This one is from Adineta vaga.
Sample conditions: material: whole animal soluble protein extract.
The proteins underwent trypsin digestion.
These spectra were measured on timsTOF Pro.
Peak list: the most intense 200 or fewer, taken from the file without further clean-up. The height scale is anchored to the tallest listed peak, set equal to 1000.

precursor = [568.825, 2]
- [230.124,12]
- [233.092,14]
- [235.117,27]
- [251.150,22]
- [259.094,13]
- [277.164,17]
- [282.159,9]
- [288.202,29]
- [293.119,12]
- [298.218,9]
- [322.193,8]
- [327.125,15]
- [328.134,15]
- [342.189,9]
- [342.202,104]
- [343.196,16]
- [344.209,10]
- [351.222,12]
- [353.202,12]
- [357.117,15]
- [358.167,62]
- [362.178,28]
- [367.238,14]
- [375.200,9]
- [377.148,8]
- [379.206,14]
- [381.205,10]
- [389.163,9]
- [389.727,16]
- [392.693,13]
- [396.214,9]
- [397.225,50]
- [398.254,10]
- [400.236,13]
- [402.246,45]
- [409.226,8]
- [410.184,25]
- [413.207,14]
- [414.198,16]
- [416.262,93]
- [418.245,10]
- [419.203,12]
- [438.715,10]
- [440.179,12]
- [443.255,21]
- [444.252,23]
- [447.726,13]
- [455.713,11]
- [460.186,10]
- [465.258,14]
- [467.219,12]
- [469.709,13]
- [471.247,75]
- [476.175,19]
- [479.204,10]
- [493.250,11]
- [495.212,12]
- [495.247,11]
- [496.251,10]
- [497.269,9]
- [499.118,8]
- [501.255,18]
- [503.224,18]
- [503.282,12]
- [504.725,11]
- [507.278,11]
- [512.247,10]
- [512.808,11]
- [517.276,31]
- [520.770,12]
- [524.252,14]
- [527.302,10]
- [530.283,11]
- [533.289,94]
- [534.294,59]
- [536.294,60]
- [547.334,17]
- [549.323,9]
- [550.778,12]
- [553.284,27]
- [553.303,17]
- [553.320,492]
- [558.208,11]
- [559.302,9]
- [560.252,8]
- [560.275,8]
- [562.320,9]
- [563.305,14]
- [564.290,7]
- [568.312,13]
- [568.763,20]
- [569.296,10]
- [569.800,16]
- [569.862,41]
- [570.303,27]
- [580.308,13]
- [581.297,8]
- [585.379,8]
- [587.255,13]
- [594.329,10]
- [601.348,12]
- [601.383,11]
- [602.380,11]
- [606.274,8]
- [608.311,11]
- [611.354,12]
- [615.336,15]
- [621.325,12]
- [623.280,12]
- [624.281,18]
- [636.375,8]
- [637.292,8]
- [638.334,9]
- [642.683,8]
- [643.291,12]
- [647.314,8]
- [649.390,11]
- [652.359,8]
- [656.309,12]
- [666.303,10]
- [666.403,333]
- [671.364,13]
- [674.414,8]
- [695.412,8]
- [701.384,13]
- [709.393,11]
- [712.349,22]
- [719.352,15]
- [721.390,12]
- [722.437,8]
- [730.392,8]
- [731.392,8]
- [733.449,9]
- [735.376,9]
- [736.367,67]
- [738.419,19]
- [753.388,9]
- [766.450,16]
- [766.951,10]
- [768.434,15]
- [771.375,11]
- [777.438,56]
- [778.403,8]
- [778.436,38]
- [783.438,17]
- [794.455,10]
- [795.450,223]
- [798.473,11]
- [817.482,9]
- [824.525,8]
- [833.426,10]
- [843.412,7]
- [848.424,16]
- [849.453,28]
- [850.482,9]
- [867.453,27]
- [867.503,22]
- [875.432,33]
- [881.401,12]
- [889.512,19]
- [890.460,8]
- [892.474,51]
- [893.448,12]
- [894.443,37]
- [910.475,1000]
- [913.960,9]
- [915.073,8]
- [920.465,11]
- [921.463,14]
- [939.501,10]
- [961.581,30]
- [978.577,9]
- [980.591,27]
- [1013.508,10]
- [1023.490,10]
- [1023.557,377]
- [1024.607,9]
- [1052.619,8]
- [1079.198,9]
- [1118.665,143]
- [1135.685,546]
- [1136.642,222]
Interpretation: IIDEIHQIR (confidence 99%)
Formula: C50H85N15O15
Monoisotopic mass: 1135.6350 Da
Explained intensity: 52%
Bond coverage: 7 of 8
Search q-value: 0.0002
Measured neutral mass: 1135.635 Da
Residues whose order the peaks leave open: I8-R9
Explained peaks:
int(IH) 251.150
y4++ 277.164
y2 288.202
b3 342.202
int(IHQ) 379.206
y3-H2O 398.254
y3 416.262
b4 471.247
y8-H2O++ 503.282
y4-NH3 536.294
y4 553.320
y5 666.403
b6 721.390
y6-H2O 777.438
y6-H2O iso1 778.436
y6 795.450
b7 849.453
y7-H2O 892.474
y7-NH3 893.448
y7 910.475
y8 1023.557
prec 1136.642